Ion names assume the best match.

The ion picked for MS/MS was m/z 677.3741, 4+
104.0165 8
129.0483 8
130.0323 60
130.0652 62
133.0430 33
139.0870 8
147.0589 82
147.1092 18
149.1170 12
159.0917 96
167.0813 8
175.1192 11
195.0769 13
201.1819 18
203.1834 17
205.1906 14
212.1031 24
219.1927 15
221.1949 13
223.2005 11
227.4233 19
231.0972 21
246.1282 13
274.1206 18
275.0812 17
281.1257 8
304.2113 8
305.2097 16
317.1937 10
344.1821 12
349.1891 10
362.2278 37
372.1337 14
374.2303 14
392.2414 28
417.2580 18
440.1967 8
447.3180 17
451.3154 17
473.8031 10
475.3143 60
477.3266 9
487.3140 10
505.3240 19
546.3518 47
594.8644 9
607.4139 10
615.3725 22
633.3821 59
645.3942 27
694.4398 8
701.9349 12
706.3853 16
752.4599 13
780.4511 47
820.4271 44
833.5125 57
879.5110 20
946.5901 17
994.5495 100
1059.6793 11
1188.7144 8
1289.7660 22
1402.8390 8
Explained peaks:
ion	m/z
y1 +R	175.12
y2 +K[iTRAQ8plex]	607.41
y2^2	304.21
y4 +PE	833.51
y4^2	417.26
y5 +L	946.59
y5^2	473.80
y6 +L	1059.68
y7 +E	1188.71
y7^2	594.86
y8 +T	1289.77
y8^2	645.39
y9 +I	1402.84
y9^2	701.93
b1 +[iTRAQ8plex]-G	362.23
b2 +L	475.31
b3 +A	546.35
b4 +C[Carbamidomethyl]	706.39
b5 +N	820.43
a2	447.32
int ITE	344.18
int C[Carbamidomethyl]NP	372.13
imm. C(cam)	133.04
whole tag	305.21
Plausible peptides:
1. [iTRAQ8plex]-GLAC[Carbamidomethyl]NPNC[Carbamidomethyl]LITELLPEK[iTRAQ8plex]R | 0.99
Modifications: an iTRAQ 8-plex tag on the N-terminus, carbamidomethylation on C4, carbamidomethylation on C8 and an iTRAQ 8-plex tag on K17
Elemental formula: C103[13C]14H200N32[15N]2O34S2
Monoisotopic mass: 2705.4818 Da
Precursor mass error: -5.4 ppm
Share of listed intensity explained: 35%
Cleavages seen: 13 of 17
Precursor neutral mass: 2705.467 Da

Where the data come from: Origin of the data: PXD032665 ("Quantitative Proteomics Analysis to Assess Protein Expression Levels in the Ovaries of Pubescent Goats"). The analysed material came from Capra hircus. Sample conditions: strain: Anhui white goat; material: ovary; itraq mix: prepubertal and pubertal ovaries. The protease here was trypsin. The instrument in this experiment was Q Exactive HF.